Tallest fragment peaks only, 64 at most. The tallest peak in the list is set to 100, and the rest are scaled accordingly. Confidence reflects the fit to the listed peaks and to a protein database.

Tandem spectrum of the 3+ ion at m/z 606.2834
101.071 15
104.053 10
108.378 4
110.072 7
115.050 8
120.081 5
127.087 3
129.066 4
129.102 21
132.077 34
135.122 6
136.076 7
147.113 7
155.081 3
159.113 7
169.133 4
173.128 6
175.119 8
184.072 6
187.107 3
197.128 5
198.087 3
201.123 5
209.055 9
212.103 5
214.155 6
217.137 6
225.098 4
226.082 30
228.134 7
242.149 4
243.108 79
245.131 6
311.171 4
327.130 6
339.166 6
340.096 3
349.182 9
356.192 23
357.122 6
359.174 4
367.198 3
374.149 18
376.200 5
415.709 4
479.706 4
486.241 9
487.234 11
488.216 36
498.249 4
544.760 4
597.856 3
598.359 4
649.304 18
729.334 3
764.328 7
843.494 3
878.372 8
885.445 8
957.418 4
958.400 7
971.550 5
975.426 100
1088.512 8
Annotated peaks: 175.119 y_1, 349.182 y_3, 486.241 y_4, 649.304 y_5, 764.328 y_6, 878.372 y_7, 975.426 y_8, 488.216 y_8(2+), 1088.512 y_9, 544.760 y_9(2+), 243.108 b_2, 374.149 b_3, 487.234 b_4, 729.334 b_6, 957.418 y_8-H2O, 958.400 y_8-NH3, 479.706 y_8-NH3(2+), 225.098 b_2-H2O, 226.082 b_2-NH3, 357.122 b_3-NH3, 212.103 internal PN, 214.155 internal QI-CO, 217.137 internal ML-CO, 228.134 internal LN, 242.149 internal QI, 245.131 internal ML, 327.130 internal PND, 356.192 internal LNQ, 359.174 internal MLN, 101.071 Q immonium, 104.053 M immonium, 110.072 H immonium, 136.076 Y immonium
Best match: NQMLNQIPNDYHSSR
Probability correct: 99%
Modifications: none
Elemental formula: C75H117N25O26S
Error: -2.1 ppm
Share of listed intensity explained: 71%
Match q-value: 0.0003
Protein match: Collagen alpha-1(XII) chain (Col12a1, Q60847)
Residues: 2926-2940

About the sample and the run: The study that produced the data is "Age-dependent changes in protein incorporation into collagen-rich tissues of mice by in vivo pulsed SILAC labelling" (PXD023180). The sample is from Mus musculus. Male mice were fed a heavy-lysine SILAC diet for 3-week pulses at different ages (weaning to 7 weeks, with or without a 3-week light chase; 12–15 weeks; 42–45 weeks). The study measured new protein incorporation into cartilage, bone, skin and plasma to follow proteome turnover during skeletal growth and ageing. Sample conditions: treatment: pulsed SILAC heavy lysine diet. The protein sample was treated with trypsin for digestion. Dissociation method: HCD.